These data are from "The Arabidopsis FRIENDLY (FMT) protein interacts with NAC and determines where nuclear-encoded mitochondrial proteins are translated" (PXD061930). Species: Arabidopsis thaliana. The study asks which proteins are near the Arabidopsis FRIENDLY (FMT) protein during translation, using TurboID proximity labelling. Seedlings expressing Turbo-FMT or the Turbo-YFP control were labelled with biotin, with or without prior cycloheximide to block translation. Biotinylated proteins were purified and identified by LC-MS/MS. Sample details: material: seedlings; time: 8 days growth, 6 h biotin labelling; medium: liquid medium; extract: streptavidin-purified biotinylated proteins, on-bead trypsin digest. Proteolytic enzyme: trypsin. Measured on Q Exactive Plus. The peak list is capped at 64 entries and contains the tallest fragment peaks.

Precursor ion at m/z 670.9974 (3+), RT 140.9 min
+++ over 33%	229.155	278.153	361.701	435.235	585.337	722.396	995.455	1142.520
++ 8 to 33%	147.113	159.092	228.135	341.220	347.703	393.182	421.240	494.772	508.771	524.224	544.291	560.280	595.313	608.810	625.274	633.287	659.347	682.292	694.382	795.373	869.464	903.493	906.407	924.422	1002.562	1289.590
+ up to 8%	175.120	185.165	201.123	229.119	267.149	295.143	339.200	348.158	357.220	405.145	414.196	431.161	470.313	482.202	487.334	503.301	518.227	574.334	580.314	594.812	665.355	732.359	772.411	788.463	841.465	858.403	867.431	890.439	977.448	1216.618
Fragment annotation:
147.113: y1
278.153: y2
393.182: y3
524.224: y4
625.274: y5
682.292: y6
795.373: y7
924.422: y8
995.455: y9
1142.520: y10
1289.590: y11
357.220: b3
470.313: b4
585.337: b5
722.396: b6
361.701: b6²⁺
869.464: b7
435.235: b7²⁺
508.771: b8²⁺
544.291: b9²⁺
1216.618: b10
608.810: b10²⁺
665.355: b11²⁺
867.431: b15²⁺
906.407: y8-H2O
977.448: y9-H2O
858.403: b15-H2O²⁺
841.465: a7
201.123: int(SL)
229.119: int(LD)
267.149: int(FF-CO)
295.143: int(FF)
348.158: int(FAE)
405.145: int(GTMD)
Proposed sequence: RSLLDHFFAELGTMDMK (prob. 99%)
Molecular formula: C89H139N23O26S2 | Calculated mass: 2009.9703 Da | Precursor mass error: +0.0 ppm | Backbone bonds with an ion: 14 of 16 | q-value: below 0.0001 | Neutral mass: 2009.970 Da | Stretches of unproven order: R1-L3